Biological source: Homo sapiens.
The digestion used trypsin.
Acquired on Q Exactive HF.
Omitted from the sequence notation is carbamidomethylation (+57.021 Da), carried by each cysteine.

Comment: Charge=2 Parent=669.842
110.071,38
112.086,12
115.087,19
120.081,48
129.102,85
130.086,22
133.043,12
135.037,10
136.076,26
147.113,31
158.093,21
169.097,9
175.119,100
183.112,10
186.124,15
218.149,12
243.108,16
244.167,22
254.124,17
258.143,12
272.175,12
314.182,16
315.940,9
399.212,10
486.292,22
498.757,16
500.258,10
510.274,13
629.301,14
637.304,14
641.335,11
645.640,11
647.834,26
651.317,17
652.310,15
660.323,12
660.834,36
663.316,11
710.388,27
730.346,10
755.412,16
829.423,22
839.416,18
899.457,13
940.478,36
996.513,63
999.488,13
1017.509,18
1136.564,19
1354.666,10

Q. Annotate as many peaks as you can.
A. 175.119: y1+ +R, 510.274: y4+ +TSF, 710.388: y6+ +TV, 839.416: y7+ +E, 940.478: y8+ +T, 641.335: y11++ +ANR, 243.108: b3+ +GAN, 399.212: b4+ +R, 500.258: b5+ +T, 629.301: b6+ +E, 730.346: b7+ +T, 829.423: b8+ +V, 1017.509: b10+ +TS, 158.093: y1-NH3+, 999.488: b10-H2O+, 660.834: precursor-H2O++, 112.086: Imm-R-NH3, 120.081: Imm-F

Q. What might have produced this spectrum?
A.
* GANRTETVTSFR | 99%

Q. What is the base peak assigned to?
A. The ion observed at m/z 175.119 is y1+. It represents the last residue (R), charge 1+.

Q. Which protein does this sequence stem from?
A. DNA-dependent protein kinase catalytic subunit (PRKDC, P78527), residues 3861 to 3872.